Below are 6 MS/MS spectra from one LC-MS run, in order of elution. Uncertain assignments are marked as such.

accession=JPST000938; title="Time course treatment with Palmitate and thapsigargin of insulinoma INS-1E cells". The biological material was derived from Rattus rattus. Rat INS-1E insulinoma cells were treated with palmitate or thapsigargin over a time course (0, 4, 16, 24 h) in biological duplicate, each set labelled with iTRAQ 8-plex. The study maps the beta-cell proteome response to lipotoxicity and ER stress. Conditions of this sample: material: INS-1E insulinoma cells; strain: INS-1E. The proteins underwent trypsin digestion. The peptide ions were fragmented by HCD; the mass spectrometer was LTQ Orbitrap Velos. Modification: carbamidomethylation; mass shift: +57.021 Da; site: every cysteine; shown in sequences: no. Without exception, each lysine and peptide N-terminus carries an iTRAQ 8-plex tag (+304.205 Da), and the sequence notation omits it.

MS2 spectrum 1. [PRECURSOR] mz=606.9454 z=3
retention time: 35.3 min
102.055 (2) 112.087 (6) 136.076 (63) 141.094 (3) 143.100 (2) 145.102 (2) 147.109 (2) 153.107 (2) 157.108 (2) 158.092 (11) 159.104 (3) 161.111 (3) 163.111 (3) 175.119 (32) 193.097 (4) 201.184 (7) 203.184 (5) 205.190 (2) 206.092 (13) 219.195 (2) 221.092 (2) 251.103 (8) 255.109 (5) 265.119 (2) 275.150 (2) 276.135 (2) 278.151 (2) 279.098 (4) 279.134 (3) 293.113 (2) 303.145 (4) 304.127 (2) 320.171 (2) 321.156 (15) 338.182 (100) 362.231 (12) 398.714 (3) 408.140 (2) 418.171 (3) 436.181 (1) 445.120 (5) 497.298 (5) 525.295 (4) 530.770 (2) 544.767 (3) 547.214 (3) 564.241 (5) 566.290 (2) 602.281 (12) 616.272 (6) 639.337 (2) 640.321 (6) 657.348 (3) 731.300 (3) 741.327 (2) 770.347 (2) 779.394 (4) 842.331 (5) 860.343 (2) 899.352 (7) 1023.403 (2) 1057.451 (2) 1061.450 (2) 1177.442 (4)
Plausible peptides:
1) GYDRYEDYDYR (high, 99%)
Mods: only the fixed ones
From protein: Transformer 2 alpha (Tra2a, A0A8J8Y9E0)
Order taken from the database: Y8-D9
Peak labels:
ion	m/z
y2	338.182
imm Y	136.076
y1	175.119
y2-NH3	321.156
b1	362.231
b7²⁺	602.281
y1-NH3	158.092
int YD-CO	251.103
imm R-NH3	112.087
b3	640.321
y4	616.272
y6-H2O	842.331
int DRYE	564.241
a2	497.298
int YD	279.098
b2	525.295
b4-NH3	779.394
b4²⁺	398.714
y5	731.300
b6²⁺	544.767
imm E	102.055
int YED	408.140
y6	860.343
y1-H2O	157.108
y7	1023.403
y2-H2O	320.171
b9²⁺	741.327
int YE-CO	265.119
int YE	293.113
y3-NH3	436.181

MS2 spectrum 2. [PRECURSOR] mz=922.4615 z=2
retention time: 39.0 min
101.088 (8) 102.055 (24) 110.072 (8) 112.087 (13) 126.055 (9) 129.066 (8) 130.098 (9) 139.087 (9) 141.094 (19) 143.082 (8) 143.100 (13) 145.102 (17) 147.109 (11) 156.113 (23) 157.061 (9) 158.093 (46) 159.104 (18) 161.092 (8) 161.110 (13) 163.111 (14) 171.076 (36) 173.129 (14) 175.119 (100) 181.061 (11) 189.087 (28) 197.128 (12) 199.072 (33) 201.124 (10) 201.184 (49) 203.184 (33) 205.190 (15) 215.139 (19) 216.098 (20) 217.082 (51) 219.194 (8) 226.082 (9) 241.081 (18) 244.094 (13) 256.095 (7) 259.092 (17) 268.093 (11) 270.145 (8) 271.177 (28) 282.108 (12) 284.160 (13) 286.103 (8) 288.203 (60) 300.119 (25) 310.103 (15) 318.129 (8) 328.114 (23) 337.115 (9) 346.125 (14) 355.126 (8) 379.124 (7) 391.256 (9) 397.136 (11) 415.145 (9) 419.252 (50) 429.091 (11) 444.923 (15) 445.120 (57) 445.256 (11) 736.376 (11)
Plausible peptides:
1) NTSEESSSLTSELR (fairly high, 90%)
Mods: only the fixed ones
From protein: Bromodomain adjacent to zinc finger domain protein 2B (Baz2b, A0A0G2K175)
Order taken from the database: T2-E4, E5-E12
Peak labels:
ion	m/z
y1	175.119
y2	288.203
b1	419.252
y1-NH3	158.093
y2-NH3	271.177
int TSE-H2O	300.119
imm E	102.055
int SEE-H2O	328.114
int SEE	346.125
imm R-NH3	112.087
b4	736.376
a1	391.256
int TSE	318.129

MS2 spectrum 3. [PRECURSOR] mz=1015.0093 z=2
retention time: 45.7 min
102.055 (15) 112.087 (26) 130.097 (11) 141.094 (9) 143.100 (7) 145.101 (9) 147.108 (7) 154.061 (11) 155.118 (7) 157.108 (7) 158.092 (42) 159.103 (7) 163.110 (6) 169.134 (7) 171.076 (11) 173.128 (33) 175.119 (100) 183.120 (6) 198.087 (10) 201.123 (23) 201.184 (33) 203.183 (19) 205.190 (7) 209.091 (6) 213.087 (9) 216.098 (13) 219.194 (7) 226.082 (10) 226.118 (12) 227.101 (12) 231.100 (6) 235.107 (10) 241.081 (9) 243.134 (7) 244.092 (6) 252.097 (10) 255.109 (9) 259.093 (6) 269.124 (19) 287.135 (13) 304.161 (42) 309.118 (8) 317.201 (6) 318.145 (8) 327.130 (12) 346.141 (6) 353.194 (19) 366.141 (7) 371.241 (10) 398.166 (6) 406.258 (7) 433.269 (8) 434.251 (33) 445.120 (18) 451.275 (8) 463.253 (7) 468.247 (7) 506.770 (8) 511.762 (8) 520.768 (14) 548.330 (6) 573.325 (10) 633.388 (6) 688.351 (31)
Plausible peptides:
1) ERDFTSLENTVEER (low, 60%)
Peak labels:
ion	m/z
y1	175.119
y1-NH3	158.092
y2	304.161
b1	434.251
b3-NH3	688.351
imm R-NH3	112.087
imm E	102.055
y2-NH3	287.135
b2-NH3	573.325
y1-H2O	157.108
a1	406.258

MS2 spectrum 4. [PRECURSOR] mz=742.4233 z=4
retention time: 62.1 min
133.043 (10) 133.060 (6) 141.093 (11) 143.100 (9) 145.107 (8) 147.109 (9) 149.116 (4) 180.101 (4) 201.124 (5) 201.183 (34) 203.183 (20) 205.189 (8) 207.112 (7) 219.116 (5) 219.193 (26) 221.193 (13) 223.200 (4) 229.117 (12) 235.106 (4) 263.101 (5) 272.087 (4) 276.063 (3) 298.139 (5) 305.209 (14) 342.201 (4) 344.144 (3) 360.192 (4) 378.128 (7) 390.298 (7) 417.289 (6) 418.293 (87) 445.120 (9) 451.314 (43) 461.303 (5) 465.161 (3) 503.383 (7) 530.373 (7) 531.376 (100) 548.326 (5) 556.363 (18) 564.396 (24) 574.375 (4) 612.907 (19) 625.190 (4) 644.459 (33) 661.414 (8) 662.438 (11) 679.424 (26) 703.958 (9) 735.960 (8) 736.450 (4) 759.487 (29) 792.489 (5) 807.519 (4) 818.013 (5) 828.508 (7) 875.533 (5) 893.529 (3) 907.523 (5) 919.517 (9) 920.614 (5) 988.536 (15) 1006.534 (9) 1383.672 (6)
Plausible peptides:
1) LIIDCSFDDLM[+15.9949]VLKDIK (high, 99%)
Mods: oxidation on M11
Order taken from the database: none
Peak labels:
ion	m/z
b2	531.376
b1	418.293
y1	451.314
b3	644.459
b4	759.487
y3	679.424
y2	564.396
y5²⁺	612.907
y4²⁺	556.363
b6-H2O	988.536
tag ion	305.209
int ID	229.117
y6²⁺	662.438
imm C(cam)	133.043
b6	1006.534
y7-CH4SO²⁺	703.958
b5	919.517
y7²⁺	735.960
y3-H2O	661.414
a2	503.383
int FDD	378.128
int SF-CO	207.112
a1	390.298
b9	1383.672
int ID-CO	201.124
y10²⁺	907.523
int KD	548.326
y10-CH4SO²⁺	875.533
int FD	263.101
y8²⁺	792.489
int IID	342.201
y7²⁺+i	736.450
int SF	235.106
int LM[+15.9949]V	360.192
int DC	276.063
int DDL	344.144
int SFDD	465.161

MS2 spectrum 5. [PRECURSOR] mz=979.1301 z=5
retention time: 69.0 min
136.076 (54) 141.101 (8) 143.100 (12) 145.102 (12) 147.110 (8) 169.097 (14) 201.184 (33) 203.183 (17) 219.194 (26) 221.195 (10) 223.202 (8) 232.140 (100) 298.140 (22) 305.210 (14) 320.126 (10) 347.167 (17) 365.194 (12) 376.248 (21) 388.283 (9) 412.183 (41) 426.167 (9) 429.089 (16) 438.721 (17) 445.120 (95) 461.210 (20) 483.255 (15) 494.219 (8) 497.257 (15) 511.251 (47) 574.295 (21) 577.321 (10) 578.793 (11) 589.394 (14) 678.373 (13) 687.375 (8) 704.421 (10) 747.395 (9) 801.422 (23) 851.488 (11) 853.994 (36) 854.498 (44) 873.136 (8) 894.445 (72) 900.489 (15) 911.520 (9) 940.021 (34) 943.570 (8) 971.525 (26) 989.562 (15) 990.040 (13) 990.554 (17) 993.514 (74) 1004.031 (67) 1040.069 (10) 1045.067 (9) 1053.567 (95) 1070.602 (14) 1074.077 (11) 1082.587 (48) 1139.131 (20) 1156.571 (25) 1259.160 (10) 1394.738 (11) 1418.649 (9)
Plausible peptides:
1) ASNTSEVYFDGVKVPAENVLGEVGDGFKVAVNILNNGR (fairly high, 90%)
Mods: only the fixed ones
From protein: Very long-chain specific acyl-CoA dehydrogenase, mitochondrial (Acadvl, P45953)
Order taken from the database: S2-N3, S5-E6, F9-D10, G11-K13, P15-N18, V19-N36, G37-R38
Peak labels:
ion	m/z
y2	232.140
b14²⁺	1053.567
b7	993.514
b6	894.445
b13²⁺	1004.031
imm Y	136.076
int PAENV	511.251
int PAEN	412.183
b8	1156.571
int PAE	298.140
b1	376.248
int GVK	589.394
tag ion	305.210
b4	678.373
int FDG	320.126
b18²⁺	1259.160
int DGVK	704.421
b3	577.321
b10	1418.649
int YFD	426.167
b14-NH3²⁺	1045.067
b5-H2O	747.395

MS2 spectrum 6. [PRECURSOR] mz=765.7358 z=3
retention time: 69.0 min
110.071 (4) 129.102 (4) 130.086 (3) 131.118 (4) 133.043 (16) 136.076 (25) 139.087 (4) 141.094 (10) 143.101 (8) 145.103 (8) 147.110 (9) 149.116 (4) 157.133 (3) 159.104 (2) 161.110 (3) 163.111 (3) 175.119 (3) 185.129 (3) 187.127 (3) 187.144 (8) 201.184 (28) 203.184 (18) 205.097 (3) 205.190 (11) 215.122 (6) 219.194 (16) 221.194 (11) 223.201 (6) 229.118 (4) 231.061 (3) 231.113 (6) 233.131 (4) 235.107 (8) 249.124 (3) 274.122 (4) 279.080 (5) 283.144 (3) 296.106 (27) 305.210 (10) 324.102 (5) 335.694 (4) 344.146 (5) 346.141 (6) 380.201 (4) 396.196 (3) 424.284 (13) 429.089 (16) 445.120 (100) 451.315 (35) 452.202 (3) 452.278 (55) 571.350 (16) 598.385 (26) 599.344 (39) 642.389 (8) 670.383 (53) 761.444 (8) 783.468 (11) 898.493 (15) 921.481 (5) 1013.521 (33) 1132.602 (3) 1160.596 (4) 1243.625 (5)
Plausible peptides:
1) FFALDDFTICYFK (high, 99%)
Mods: only the fixed ones
From protein: RCG43087, isoform CRA_a (Plekha2, A6IW22)
Order taken from the database: T8-I9
Peak labels:
ion	m/z
b1	452.278
b3	670.383
b2	599.344
y1	451.315
b6	1013.521
int CY-CO	296.106
y2	598.385
imm Y	136.076
imm C(cam)	133.043
a2	571.350
b5	898.493
a1	424.284
b4	783.468
tag ion	305.210
a3	642.389
y3	761.444
int FT-H2O	231.113
y4	921.481
b8-H2O	1243.625
int CY	324.102
int LDD	344.146
int LD	229.118
b7	1160.596
int IC	274.122
int AL-CO	157.133
int DD	231.061
int AL	185.129
int FT	249.124
a7	1132.602